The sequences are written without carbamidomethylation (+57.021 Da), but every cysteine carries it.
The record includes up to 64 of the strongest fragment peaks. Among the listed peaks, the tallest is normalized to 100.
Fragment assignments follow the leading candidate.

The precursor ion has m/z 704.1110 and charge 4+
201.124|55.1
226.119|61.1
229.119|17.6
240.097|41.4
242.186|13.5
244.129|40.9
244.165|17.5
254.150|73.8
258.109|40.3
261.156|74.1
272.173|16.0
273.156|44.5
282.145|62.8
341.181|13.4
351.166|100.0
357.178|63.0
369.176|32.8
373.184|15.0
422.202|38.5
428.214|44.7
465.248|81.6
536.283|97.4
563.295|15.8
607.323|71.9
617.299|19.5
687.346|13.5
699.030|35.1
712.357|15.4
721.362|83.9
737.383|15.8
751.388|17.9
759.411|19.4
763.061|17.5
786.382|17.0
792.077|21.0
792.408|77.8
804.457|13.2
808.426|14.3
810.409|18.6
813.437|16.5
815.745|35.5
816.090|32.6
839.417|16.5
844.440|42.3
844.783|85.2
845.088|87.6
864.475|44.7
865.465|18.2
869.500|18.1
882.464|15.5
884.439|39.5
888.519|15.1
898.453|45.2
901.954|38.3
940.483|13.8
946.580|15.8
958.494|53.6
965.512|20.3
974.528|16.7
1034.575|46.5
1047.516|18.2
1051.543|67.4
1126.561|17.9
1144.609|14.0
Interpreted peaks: 261.156 [y2 +NK], 465.248 [y4 +GF], 536.283 [y5 +A], 607.323 [y6 +A], 721.362 [y7 +N], 884.439 [y8 +Y], 617.299 [y10^2+ +WY], 844.440 [y14^2+], 563.295 [y14^3+], 901.954 [y15^2+ +D], 958.494 [y16^2+ +L], 1051.543 [y17^2+ +W], 763.061 [y19^3+ +GK], 792.077 [y20^3+ +S], 815.745 [y21^3+ +A], 282.145 [b3 +(-17.03)-QAV], 369.176 [b4 +S], 712.357 [b8], 898.453 [b9 +W], 1126.561 [b11 +LD], 965.512 [b17^2+], 244.129 [y2-NH3], 351.166 [b4-H2O], 422.202 [b5-H2O], 254.150 [a3], 341.181 [a4], 201.124 [internal LD-CO], 229.119 [internal LD], 273.156 [internal SGK]
Peptide candidates:
#1 (-17.03)-QAVSASGKWLDGIRKWYYNAAGFNK (99%)
Chemical formula: C131H189N35O35
Theoretical neutral mass: 2812.4085 Da
Protein match: Cytochrome b-c1 complex subunit 7 (UQCRB, P14927)
Species: Homo sapiens
Neutral mass: 2812.415 Da

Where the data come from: Organism(s): Homo sapiens. The sample: material: colon mucosa biopsy (sigmoid); clinical group: ulcerative colitis (non-inflamed tissue); method: nanoLC C18, Q Exactive Plus, positive DDA, label-free. Cleavage enzyme: trypsin. Note that fragmentation was by HCD.